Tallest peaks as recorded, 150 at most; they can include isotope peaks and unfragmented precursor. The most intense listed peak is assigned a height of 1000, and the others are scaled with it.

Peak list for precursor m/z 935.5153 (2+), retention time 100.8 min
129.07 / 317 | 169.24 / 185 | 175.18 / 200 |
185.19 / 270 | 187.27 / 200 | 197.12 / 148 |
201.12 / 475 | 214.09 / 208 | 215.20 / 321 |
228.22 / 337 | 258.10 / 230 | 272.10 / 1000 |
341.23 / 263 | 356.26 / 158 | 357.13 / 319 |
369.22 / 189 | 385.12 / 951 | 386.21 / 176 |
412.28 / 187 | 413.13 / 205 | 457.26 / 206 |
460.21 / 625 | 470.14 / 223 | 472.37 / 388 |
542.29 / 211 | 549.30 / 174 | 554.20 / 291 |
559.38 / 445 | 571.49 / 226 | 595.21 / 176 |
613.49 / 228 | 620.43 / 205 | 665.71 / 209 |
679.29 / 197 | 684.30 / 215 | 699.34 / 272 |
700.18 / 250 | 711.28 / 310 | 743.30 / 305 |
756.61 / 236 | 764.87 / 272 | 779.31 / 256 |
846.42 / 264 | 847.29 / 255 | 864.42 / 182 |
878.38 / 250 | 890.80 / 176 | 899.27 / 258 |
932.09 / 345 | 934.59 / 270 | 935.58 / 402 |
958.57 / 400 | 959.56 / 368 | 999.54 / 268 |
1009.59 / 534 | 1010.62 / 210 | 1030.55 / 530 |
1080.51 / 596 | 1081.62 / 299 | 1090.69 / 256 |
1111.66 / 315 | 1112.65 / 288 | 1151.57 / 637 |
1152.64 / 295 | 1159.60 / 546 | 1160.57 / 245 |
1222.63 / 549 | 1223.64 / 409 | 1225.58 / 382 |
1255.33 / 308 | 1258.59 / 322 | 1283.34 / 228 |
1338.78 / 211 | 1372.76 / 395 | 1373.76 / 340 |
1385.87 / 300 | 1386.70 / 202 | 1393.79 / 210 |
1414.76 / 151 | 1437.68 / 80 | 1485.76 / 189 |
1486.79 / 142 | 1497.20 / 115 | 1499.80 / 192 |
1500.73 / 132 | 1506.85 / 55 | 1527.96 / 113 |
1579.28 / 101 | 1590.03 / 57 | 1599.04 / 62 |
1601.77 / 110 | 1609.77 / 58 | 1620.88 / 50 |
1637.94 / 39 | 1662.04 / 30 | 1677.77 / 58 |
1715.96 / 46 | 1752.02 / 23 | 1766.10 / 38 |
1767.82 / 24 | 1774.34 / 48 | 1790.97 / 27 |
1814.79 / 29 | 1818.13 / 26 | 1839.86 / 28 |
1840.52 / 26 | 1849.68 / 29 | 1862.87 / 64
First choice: AEALINVEASEAIVKALE (very high, 99%)
Mods: none
Error: +3.5 ppm
Share of listed intensity explained: 31%
Backbone bonds with an ion: 11 of 17
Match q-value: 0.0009
Order not shown by the fragments: A1-E2, S10-I13, K15-A16, L17-E18
Ions assigned:
| m/z | ion |
|---|---|
| 460.21 | y4 |
| 559.38 | y5 |
| 959.56 | y9 |
| 1030.55 | y10 |
| 1159.60 | y11 |
| 1258.59 | y12 |
| 1372.76 | y13 |
| 1485.76 | y14 |
| 1599.04 | y15 |
| 201.12 | b2 |
| 272.10 | b3 |
| 385.12 | b4 |
| 711.28 | b7 |
| 1609.77 | b16 |
| 542.29 | y5-NH3 |
| 595.21 | b6-NH3 |
| 1393.79 | b14-NH3 |
| 743.30 | y7 or y14(2+) |
| 386.21 | b4 M+1 |
| 1160.57 | y11 M+1 |
| 1373.76 | y13 M+1 |
| 1486.79 | y14 M+1 |

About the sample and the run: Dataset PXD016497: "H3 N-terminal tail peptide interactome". Sampled organism(s): Xenopus laevis. Experimental condition: material: egg extract; extract: biotinylated H3.3 N-terminal tail peptide pull-down, streptavidin beads. Proteolytic enzyme: trypsin. These are HCD spectra acquired on Orbitrap Fusion. Fragment masses are of low resolution, good to about 0.5 m/z.